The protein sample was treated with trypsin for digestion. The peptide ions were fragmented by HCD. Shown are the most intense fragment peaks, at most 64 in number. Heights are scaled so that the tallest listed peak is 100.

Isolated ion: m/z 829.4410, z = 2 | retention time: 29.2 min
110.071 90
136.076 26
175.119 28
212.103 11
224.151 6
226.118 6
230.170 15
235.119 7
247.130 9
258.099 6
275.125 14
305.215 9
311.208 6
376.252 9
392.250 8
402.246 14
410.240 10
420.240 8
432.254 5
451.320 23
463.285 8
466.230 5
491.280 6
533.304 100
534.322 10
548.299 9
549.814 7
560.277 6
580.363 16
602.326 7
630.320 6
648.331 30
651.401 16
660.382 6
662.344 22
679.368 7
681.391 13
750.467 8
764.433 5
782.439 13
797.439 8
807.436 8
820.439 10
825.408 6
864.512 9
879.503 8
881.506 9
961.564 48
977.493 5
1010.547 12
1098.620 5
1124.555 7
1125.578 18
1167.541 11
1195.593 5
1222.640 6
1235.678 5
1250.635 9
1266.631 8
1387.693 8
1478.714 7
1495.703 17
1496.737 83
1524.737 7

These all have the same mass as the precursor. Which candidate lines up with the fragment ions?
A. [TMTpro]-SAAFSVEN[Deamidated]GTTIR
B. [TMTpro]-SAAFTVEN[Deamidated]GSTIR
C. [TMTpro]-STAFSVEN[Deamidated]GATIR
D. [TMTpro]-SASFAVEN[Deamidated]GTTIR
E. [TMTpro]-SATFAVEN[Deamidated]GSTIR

B
b and y ions matched: 10 for A, 15 for B, 3 for C, 6 for D and 11 for E.

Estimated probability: 0.99
Explained peaks:
  533.304 y5
  648.331 y6
  175.119 y1
  1125.578 b8
  681.391 b4
  782.439 b5
  1010.547 b7
  820.439 precursor-H2O 2+
  534.322 b3
  305.215 tag ion
  881.506 b6
  1266.631 y12
  463.285 b2
  392.250 b1
  1124.555 y10
  630.320 y6-H2O
  1195.593 y11
  977.493 y9
  764.433 b5-H2O